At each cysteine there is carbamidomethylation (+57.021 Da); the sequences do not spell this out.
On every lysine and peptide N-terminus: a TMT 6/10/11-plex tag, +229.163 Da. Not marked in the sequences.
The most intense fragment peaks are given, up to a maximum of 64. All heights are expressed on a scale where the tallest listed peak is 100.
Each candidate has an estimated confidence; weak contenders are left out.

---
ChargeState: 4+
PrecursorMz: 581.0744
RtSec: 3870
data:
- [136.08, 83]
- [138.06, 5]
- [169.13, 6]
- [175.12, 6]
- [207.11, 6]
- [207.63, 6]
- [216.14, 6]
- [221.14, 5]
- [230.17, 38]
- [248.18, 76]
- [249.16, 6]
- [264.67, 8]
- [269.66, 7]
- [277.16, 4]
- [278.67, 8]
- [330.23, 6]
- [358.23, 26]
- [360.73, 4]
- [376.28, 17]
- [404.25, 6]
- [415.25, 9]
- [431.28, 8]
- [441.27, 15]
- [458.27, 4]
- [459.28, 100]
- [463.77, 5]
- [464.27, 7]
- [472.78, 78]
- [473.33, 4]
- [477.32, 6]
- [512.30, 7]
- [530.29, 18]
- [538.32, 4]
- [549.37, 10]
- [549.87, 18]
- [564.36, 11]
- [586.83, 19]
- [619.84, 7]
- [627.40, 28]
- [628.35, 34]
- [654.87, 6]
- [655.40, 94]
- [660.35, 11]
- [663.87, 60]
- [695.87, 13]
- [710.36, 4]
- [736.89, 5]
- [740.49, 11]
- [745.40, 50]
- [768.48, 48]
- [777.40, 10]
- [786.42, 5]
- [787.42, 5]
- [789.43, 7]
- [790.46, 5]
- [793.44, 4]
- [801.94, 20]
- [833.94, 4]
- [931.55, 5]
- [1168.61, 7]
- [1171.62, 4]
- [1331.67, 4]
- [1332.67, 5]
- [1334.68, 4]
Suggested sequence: QTPVLYAM(ox)LDHSRSTK (prob. 99%)
Molecular formula: C96[13C]8H171N25[15N]2O30S; Theoretical neutral mass: 2320.2615 Da; Mass error: +3.0 ppm; Intensity explained: 77%; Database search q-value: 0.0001; Organism: Mus musculus; Neutral mass: 2320.268 Da; Order not fixed by the main ion series: P3-V4
Ions assigned:
136.08  Imm-Y
230.17  intact tag
249.16  int(LY-CO)
277.16  int(LY)
330.23  a1
358.23  b1
360.73  y4^2+
376.28  y1
404.25  y5^2+
431.28  a2
441.27  b2-H2O
459.28  b2
463.77  y6-H2O^2+
464.27  y6-NH3^2+
472.78  y6^2+
477.32  y2
530.29  y7^2+
538.32  b3-H2O
564.36  y3
586.83  y8^2+
627.40  a4
628.35  y9-CH4SO^2+
655.40  b4
660.35  y9^2+
663.87  y10-CH4SO^2+
695.87  y10^2+
740.49  a5
745.40  y11-CH4SO^2+
768.48  b5
777.40  y11^2+
790.46  y5-NH3
801.94  y12-CH4SO^2+
833.94  y12^2+
931.55  b6

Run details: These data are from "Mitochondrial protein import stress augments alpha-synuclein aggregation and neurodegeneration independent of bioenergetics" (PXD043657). In terms of species, the sample is from Mus musculus. Sample conditions: material: spinal cord, Triton X-100 insoluble fraction; extract: 0.5% Triton X-100 insoluble fraction. Proteins were digested with trypsin. Instrument of acquisition: Orbitrap Fusion Lumos.